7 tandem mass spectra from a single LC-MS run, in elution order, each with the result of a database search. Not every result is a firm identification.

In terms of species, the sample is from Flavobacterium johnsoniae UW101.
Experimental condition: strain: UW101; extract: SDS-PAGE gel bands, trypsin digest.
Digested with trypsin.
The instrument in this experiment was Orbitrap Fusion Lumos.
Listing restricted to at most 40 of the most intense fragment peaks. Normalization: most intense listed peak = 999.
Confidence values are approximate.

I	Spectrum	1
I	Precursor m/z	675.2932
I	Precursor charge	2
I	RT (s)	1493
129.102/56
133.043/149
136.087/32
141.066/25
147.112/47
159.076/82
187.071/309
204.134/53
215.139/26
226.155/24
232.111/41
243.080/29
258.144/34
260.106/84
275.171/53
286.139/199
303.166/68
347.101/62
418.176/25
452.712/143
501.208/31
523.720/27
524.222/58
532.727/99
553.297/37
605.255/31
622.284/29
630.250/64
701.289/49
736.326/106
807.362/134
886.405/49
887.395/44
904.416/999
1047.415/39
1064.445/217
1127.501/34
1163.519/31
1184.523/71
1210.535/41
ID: GEVC[Carbamidomethyl]PANW[Dioxidation]EAGK (90%)
Bond coverage: 9 of 11 | Precursor neutral mass: 1348.572 Da
Fragment annotation: [(147.112, "y1"), (204.134, "y2"), (275.171, "y3"), (622.284, "y5"), (736.326, "y6"), (807.362, "y7"), (904.416, "y8"), (452.712, "y8^2"), (1064.445, "y9"), (532.727, "y9^2"), (1163.519, "y10"), (187.071, "b2"), (286.139, "b3"), (129.102, "y1-H2O"), (605.255, "y5-NH3"), (886.405, "y8-H2O"), (887.395, "y8-NH3"), (1047.415, "y9-NH3"), (523.720, "y9-H2O^2"), (159.076, "a2"), (258.144, "a3"), (232.111, "int. VC[Carbamidomethyl]-CO"), (260.106, "int. VC[Carbamidomethyl]"), (501.208, "int. PANW[Dioxidation]"), (630.250, "int. PANW[Dioxidation]E"), (701.289, "int. PANW[Dioxidation]EA"), (133.043, "immonium C(cam)")]

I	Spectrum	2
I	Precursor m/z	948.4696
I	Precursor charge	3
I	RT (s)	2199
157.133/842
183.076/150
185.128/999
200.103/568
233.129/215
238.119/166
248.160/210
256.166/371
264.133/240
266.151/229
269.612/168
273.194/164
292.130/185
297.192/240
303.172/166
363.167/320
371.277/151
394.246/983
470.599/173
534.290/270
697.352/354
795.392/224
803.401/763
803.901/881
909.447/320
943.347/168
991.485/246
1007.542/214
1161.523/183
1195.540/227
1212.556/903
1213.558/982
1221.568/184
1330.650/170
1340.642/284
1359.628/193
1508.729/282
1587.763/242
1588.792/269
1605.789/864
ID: ALAQYLDNTFTPPAKPAEW[Dioxidation]YNATTK (35%)
Precursor neutral mass: 2842.387 Da
Fragment annotation: [(248.160, "y2"), (534.290, "y5"), (697.352, "y6"), (1212.556, "y10"), (1340.642, "y11"), (1508.729, "y13"), (1605.789, "y14"), (803.401, "y14^2"), (185.128, "b2"), (256.166, "b3"), (1195.540, "y10-NH3"), (1587.763, "y14-H2O"), (1221.568, "b11-NH3"), (157.133, "a2"), (200.103, "int. AQ"), (264.133, "int. QY-CO"), (266.151, "int. PPA"), (292.130, "int. QY"), (297.192, "int. PAK"), (363.167, "int. AQY"), (394.246, "int. PPAK"), (803.901, "y14^2 isotope"), (1213.558, "y10 isotope")]

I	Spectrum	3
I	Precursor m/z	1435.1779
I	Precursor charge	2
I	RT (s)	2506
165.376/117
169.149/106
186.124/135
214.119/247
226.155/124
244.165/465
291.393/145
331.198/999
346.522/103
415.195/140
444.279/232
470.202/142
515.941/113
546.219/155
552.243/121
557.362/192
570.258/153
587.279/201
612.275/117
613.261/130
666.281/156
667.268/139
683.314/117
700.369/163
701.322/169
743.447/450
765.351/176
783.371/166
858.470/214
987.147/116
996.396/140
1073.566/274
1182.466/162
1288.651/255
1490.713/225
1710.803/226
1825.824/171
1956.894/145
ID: NVNSGTGAVLMN[Deamidated]GYSDSGASQDWLISPK (50%); else NVNSGTGAVLMNGYSDSGASQDWLISPK via the M+1 peak (40%)
Deamidation and a 13C precursor both add about 1 Da.
Precursor neutral mass: 2868.341 Da
Fragment annotation, assuming the first: [(244.165, "y2"), (331.198, "y3"), (444.279, "y4"), (557.362, "y5"), (743.447, "y6"), (858.470, "y7"), (1073.566, "y9"), (1288.651, "y12"), (1490.713, "y14"), (1710.803, "y16"), (1825.824, "y17"), (214.119, "b2"), (415.195, "b4"), (701.322, "b8"), (226.155, "y2-H2O"), (612.275, "b7-H2O"), (613.261, "b7-NH3"), (683.314, "b8-H2O"), (783.371, "b9-NH3"), (186.124, "a2")]

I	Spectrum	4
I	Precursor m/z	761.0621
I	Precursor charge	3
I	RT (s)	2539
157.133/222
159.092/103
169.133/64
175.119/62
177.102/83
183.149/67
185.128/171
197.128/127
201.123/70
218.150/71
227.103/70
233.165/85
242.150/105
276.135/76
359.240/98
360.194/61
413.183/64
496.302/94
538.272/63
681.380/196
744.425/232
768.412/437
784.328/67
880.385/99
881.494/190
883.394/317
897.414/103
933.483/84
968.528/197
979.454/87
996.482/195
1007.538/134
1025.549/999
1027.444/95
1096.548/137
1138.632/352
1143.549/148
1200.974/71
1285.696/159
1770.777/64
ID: VPE[Methyl]WENNLFIGSLSGQHIAR (45%); else VPEWE[Methyl]NNLFIGSLSGQHIAR (45%)
The doubt is over which residue is modified.
Precursor neutral mass: 2280.164 Da
Fragment annotation, assuming the first: [(175.119, "y1"), (359.240, "y3"), (496.302, "y4"), (681.380, "y6"), (768.412, "y7"), (881.494, "y8"), (968.528, "y9"), (1025.549, "y10"), (1138.632, "y11"), (1285.696, "y12"), (197.128, "b2"), (883.394, "b7"), (996.482, "b8"), (1143.549, "b9"), (1007.538, "y10-H2O"), (979.454, "b8-NH3"), (169.133, "a2"), (157.133, "int. IA-CO"), (185.128, "int. IA"), (201.123, "int. SL"), (784.328, "int. PE[Methyl]WENN"), (159.092, "immonium W")]

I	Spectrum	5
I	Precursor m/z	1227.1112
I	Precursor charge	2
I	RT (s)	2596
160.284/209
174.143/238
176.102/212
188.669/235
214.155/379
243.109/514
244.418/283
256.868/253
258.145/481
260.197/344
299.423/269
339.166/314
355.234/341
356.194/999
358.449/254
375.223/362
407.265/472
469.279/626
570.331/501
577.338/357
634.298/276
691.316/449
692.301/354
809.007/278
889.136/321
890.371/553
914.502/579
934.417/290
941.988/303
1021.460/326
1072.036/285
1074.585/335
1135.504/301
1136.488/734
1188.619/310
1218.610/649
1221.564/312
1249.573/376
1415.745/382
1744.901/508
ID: QINN[Deamidated]THSEIDLSSVSSGLYFLK (75%); else QIN[Deamidated]NTHSEIDLSSVSSGLYFLK (15%)
Precursor neutral mass: 2452.208 Da
Fragment annotation, assuming the first: [(260.197, "y2"), (407.265, "y3"), (570.331, "y4"), (914.502, "y8"), (1415.745, "y13"), (1744.901, "y16"), (356.194, "b3"), (339.166, "b3-NH3"), (691.316, "b6-H2O"), (692.301, "b6-NH3"), (1021.460, "b9-NH3"), (1135.504, "b10-H2O"), (1136.488, "b10-NH3"), (1249.573, "b11-NH3"), (214.155, "a2"), (1218.610, "parent-NH3^2"), (258.145, "int. SGL")]

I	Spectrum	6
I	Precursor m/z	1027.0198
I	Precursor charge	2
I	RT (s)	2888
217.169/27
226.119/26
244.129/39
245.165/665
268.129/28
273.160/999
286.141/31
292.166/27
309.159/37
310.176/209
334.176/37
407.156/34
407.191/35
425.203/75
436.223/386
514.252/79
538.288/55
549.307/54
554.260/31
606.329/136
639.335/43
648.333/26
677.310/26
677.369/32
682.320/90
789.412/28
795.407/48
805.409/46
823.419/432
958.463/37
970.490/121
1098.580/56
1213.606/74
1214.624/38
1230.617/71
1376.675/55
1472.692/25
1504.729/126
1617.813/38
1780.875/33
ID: [Delta:H(2)C(2)]-VFYLGAYDKFPSTLDYK (90%)
Bond coverage: 13 of 16 | Precursor neutral mass: 2052.025 Da
Fragment annotation: [(310.176, "y2"), (425.203, "y3"), (538.288, "y4"), (639.335, "y5"), (823.419, "y7"), (970.490, "y8"), (1098.580, "y9"), (1213.606, "y10"), (1376.675, "y11"), (1504.729, "y13"), (1617.813, "y14"), (1780.875, "y15"), (273.160, "b2"), (436.223, "b3"), (549.307, "b4"), (606.329, "b5"), (677.369, "b6"), (1230.617, "b10"), (292.166, "y2-H2O"), (407.191, "y3-H2O"), (805.409, "y7-H2O"), (245.165, "a2"), (244.129, "int. DK"), (268.129, "int. PST-H2O"), (286.141, "int. PST"), (334.176, "int. YLG"), (407.156, "int. GAYD"), (514.252, "int. PSTLD"), (554.260, "int. YDKF"), (677.310, "int. PSTLDY")]

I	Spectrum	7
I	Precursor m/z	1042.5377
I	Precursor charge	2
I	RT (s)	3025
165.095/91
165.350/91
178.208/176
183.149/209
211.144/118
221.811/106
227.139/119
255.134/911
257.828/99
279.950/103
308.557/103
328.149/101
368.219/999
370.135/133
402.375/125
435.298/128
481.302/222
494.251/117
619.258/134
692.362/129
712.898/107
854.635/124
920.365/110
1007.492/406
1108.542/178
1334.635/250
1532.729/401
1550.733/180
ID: [Delta:H(2)C(2)]-IDILAPTPETPSMTMALEK (40%)
Precursor neutral mass: 2083.061 Da
Fragment annotation: [(692.362, "y6"), (1007.492, "y9"), (1108.542, "y10"), (1334.635, "y12"), (1532.729, "y14"), (255.134, "b2"), (368.219, "b3"), (481.302, "b4"), (227.139, "a2"), (328.149, "int. TPE"), (619.258, "int. PSMTMA")]